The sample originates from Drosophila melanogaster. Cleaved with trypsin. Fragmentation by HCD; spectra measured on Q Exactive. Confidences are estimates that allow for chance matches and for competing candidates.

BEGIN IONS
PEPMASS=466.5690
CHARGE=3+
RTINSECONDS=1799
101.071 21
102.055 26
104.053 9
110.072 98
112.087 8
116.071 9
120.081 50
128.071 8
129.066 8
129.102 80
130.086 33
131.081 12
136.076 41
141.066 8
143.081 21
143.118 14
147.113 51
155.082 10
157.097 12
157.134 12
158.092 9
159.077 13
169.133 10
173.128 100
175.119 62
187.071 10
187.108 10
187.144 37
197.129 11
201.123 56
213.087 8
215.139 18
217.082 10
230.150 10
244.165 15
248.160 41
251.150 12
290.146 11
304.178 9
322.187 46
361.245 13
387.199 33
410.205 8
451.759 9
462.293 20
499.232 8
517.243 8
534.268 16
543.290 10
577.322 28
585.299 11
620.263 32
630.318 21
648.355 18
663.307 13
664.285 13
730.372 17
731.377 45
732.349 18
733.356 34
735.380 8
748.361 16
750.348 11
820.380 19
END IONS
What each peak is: 102.055 [immonium E] | 110.072 [immonium H] | 116.071 [y2-NH3++] | 129.102 [y1-H2O] | 130.086 [y1-NH3] | 147.113 [y1] | 157.134 [a2] | 230.150 [y2-H2O] | 248.160 [y2] | 304.178 [b3-H2O] | 322.187 [b3] | 361.245 [y3] | 462.293 [y4] | 534.268 [b5] | 577.322 [y5] | 648.355 [y6] | 663.307 [b6] | 735.380 [y7] | 750.348 [b7]
Peptide matches:
* ALHPDESADTITK, 99%
Mods: none
Calculated mass: 1396.6834 Da
Mass error: +1.2 ppm
Explained intensity: 37%
Backbone bonds with an ion: 9 of 12
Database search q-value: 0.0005
Species: Drosophila melanogaster